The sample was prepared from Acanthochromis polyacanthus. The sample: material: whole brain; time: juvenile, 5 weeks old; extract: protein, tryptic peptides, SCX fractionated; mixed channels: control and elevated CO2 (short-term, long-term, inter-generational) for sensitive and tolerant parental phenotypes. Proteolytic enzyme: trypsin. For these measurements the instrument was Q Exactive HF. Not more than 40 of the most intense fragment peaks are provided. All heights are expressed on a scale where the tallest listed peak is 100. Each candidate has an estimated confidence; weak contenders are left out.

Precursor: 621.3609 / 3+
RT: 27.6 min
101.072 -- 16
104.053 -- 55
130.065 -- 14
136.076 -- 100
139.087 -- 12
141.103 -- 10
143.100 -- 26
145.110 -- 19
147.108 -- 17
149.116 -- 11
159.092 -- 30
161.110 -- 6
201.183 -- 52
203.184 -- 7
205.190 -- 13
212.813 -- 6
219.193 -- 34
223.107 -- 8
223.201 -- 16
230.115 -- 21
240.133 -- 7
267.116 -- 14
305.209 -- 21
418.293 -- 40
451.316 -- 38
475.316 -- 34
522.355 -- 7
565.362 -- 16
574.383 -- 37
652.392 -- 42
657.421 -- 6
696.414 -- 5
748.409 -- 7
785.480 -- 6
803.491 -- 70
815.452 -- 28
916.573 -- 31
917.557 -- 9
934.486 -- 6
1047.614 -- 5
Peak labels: [(451.32, "y1 +K(itraq8)"), (565.36, "y2 +N"), (652.39, "y3 +S"), (815.45, "y4 +Y"), (418.29, "b1 +(itraq8)-I"), (475.32, "b2 +G"), (574.38, "b3 +V"), (803.49, "b5 +TQ"), (916.57, "b6 +L"), (1047.61, "b7 +M"), (657.42, "b4-H2O"), (785.48, "b5-H2O"), (230.12, "int TQ"), (101.07, "Imm-Q"), (104.05, "Imm-M"), (136.08, "Imm-Y"), (305.21, "tag ion")]
Rank 1: (itraq8)-IGVTQLMYSNK(itraq8) (prob. 99%)
PTMs: an iTRAQ 8-plex tag on the N-terminus and an iTRAQ 8-plex tag on K11; Formula: C69[13C]14H140N20[15N]2O23S; Precursor mass error: +0.9 ppm; Share of listed intensity explained: 63%; Taxon: Acanthochromis polyacanthus; Order taken from the database: T4-Q5